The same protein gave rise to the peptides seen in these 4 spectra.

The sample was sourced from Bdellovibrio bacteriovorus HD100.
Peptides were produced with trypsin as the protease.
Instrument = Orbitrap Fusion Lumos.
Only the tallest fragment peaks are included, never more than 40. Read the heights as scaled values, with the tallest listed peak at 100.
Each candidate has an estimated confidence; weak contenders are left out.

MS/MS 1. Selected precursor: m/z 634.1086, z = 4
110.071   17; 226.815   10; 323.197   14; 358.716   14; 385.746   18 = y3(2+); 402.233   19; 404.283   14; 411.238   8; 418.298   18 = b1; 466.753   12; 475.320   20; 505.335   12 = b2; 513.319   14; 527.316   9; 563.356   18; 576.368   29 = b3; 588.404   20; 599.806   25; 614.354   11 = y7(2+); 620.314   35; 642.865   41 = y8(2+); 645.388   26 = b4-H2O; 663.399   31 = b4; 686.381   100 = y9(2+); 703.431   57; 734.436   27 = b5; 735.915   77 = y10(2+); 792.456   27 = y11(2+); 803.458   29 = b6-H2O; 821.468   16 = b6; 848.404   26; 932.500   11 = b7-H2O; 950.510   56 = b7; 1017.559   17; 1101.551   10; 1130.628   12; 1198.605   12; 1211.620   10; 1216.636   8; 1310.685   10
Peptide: (tmtpro)-ISASASEIVSGTLQDYK(tmtpro)R 99%

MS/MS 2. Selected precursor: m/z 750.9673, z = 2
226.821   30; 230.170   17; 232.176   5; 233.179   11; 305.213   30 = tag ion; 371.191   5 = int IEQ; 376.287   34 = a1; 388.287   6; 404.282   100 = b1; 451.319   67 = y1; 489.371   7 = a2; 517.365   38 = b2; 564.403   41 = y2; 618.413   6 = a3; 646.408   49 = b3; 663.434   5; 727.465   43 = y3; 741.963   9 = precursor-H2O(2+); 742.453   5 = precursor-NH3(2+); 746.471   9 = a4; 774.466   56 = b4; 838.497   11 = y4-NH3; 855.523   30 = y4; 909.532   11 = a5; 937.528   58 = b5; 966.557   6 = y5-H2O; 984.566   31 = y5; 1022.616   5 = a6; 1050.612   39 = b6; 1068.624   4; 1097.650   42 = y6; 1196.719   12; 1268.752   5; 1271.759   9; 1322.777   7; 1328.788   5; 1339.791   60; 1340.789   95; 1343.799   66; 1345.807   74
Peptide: (tmtpro)-VIEQYLK(tmtpro) 99%

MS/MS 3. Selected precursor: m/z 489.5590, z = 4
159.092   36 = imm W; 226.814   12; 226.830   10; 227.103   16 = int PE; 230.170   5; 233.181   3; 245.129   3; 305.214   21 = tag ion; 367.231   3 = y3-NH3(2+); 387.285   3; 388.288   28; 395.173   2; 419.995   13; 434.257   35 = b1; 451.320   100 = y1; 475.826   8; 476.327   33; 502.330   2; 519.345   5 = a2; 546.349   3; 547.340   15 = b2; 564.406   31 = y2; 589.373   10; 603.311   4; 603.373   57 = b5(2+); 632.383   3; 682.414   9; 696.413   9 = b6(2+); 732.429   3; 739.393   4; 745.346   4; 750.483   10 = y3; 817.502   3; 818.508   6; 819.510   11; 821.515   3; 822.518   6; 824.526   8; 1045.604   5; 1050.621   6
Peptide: (tmtpro)-EIK(tmtpro)PEWLK(tmtpro) 98%

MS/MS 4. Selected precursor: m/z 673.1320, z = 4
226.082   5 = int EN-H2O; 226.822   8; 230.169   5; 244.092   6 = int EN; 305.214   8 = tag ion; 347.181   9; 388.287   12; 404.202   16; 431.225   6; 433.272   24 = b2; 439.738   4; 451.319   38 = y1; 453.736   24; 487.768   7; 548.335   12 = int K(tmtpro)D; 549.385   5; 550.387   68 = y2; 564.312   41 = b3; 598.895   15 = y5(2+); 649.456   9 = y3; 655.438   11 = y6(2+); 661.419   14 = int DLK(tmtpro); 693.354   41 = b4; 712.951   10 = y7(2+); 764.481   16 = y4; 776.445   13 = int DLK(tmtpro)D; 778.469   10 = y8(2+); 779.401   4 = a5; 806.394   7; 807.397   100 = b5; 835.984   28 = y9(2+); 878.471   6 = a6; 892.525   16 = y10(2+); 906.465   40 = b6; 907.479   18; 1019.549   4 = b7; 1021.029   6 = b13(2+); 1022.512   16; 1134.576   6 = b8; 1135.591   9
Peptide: (tmtpro)-GAMENVIDMDLK(tmtpro)DVVK(tmtpro) 99%

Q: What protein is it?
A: Tail-specific protease (prc, Q6MP94).

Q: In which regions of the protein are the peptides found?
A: VIEQYLK (61-67), GAMENVIDMDLKDVVK (281-296), ISASASEIVSGTLQDYKR (454-471), EIKPEWLK (567-574).

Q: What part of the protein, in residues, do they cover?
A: Sequence coverage is 7% (49 of 673 residues).